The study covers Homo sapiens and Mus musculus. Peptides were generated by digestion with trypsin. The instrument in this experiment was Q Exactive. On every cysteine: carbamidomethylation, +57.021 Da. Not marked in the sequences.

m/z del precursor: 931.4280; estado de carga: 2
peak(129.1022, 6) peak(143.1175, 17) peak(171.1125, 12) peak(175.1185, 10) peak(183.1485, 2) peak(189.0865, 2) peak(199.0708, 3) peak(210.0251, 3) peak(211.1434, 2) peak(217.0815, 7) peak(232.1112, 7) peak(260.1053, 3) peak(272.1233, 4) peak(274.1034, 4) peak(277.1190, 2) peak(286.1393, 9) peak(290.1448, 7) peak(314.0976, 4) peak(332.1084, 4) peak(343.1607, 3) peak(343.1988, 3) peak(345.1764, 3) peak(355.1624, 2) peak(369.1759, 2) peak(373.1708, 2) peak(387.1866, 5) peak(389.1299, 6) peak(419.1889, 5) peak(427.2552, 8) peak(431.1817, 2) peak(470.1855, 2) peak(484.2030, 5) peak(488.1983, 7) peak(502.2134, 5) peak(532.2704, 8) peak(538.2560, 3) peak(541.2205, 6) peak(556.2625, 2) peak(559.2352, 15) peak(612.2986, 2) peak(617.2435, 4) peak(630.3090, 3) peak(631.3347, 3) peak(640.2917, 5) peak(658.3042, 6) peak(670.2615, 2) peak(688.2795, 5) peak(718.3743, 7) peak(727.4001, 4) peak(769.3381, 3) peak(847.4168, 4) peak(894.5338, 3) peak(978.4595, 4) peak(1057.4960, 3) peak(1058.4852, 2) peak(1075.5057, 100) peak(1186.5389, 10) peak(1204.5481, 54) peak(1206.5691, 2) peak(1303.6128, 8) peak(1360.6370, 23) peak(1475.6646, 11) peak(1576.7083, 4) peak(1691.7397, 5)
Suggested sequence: AVDTDGVEPMESVLEDR (confidence 99%)
Mass error: +0.2 ppm | Matched intensity: 83% | Bond coverage: 15 of 16 | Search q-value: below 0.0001 | From protein: Glutamyl-tRNA(Gln) amidotransferase subunit C, mitochondrial (GATC, O43716) | Protein positions: 69-85
Fragment ions:
- 175.1185: y1
- 290.1448: y2
- 419.1889: y3
- 532.2704: y4
- 631.3347: y5
- 718.3743: y6
- 847.4168: y7
- 978.4595: y8
- 1075.5057: y9
- 538.2560: y9++
- 1204.5481: y10
- 1303.6128: y11
- 1360.6370: y12
- 1475.6646: y13
- 1576.7083: y14
- 1691.7397: y15
- 171.1125: b2
- 286.1393: b3
- 387.1866: b4
- 502.2134: b5
- 559.2352: b6
- 658.3042: b7
- 1057.4960: y9-H2O
- 1058.4852: y9-NH3
- 1186.5389: y10-H2O
- 369.1759: b4-H2O
- 484.2030: b5-H2O
- 541.2205: b6-H2O
- 640.2917: b7-H2O
- 769.3381: b8-H2O
- 143.1175: a2
- 630.3090: a7
- 189.0865: internal-DT-CO
- 199.0708: internal-DT-H2O
- 217.0815: internal-DT
- 272.1233: internal-DGV
- 274.1034: internal-TDG
- 314.0976: internal-DTD-H2O
- 332.1084: internal-DTD
- 373.1708: internal-TDGV
- 389.1299: internal-DTDG